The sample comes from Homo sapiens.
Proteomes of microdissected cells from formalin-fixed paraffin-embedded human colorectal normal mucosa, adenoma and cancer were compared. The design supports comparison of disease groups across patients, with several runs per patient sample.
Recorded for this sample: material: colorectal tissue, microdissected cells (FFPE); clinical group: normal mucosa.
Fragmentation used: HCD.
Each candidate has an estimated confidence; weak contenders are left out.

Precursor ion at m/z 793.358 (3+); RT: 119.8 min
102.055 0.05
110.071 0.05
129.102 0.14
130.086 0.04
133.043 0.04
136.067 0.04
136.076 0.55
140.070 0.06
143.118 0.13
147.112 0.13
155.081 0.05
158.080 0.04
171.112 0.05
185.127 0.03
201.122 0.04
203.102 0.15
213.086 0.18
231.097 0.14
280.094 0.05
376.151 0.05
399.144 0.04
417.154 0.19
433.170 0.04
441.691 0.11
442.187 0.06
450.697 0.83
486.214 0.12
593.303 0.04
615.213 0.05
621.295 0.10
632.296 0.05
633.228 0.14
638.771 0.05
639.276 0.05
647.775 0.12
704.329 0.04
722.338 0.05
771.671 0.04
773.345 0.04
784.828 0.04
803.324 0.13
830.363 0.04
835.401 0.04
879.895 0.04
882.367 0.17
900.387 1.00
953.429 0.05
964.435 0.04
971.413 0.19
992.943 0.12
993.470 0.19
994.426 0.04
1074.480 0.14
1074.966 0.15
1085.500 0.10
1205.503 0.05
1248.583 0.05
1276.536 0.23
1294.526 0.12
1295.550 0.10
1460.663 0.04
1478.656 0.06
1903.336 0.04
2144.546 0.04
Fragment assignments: a1 (102.055), imm H (110.071), imm C(cam) (133.043), imm Y (136.076), int GI-CO (143.118), int PG (155.081), int GI (171.112), int AI (185.127), int IS (201.122), a2 (203.102), b2-H2O (213.086), b2 (231.097), y2 (280.094), b3-H2O (376.151), y3-H2O (399.144), y3 (417.154), b4-H2O (433.170), y8-H2O++ (441.691), y8++ (450.697), y9++ (486.214), y5-H2O (615.213), int PGISEH (621.295), y5 (633.228), b12-H2O++ (638.771), b12-NH3++ (639.276), b12++ (647.775), b13++ (704.329), y7 (803.324), y8-H2O (882.367), y8 (900.387), y9-H2O (953.429), y18++ (964.435), y9 (971.413), y19++ (992.943), y20++ (1074.480), b11-H2O (1205.503), b12-H2O (1276.536), b12 (1294.526), b14-H2O (1460.663), b14 (1478.656)
Candidate: ETYGGSDLREDAIAPGISEHTC[Carbamidomethyl]
Reliability: 90%
Matched intensity: 78%
Protein match: V-set and immunoglobulin domain-containing protein 2 (VSIG2, Q96IQ7)
Position in protein: 276-297
Species: Homo sapiens